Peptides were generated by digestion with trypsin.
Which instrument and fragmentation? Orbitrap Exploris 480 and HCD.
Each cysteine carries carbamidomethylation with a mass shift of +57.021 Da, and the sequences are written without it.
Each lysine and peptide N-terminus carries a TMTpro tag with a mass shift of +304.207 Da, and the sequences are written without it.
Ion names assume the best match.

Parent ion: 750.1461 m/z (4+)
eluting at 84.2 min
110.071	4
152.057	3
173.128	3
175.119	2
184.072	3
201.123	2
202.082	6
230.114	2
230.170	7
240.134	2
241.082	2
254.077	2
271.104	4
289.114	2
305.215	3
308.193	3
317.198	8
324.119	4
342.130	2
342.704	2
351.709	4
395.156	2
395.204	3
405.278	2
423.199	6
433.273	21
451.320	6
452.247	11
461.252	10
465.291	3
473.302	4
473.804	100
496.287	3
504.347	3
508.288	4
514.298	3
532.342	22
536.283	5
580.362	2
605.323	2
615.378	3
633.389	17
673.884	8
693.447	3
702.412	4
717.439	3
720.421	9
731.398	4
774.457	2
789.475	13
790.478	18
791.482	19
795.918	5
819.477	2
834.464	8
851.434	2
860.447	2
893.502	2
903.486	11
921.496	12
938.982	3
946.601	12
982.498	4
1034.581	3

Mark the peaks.
451.320 y1 +K, 580.362 y2 +E, 693.447 y3 +L, 946.601 y5 +PR, 473.804 y5^2, 673.884 y9^2, 731.398 y10^2 +D, 795.918 y11^2 +E, 938.982 y14^2 +GTQ, 982.498 y15^2 +S, 433.273 b1 +Q, 532.342 b2 +V, 633.389 b3 +T, 720.421 b4 +S, 834.464 b5 +N, 921.496 b6 +S, 1034.581 b7 +L, 465.291 y5-NH3^2, 851.434 y12-NH3^2, 615.378 b3-H2O, 702.412 b4-H2O, 903.486 b6-H2O, 405.278 a1, 504.347 a2, 893.502 a6, 173.128 int VT-CO, 184.072 int SN-H2O, 201.123 int VT, 202.082 int SN, 230.114 int TQ, 271.104 int SNS-H2O, 289.114 int SNS, 496.287 int PRLE, 305.215 tag ion

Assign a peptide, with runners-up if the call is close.
1. QVTSNSLSGTQEDGLDDPRLEK (confidence 99%)

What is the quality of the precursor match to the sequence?
The calculated value is m/z 750.1460, and the resulting error is +0.2 ppm.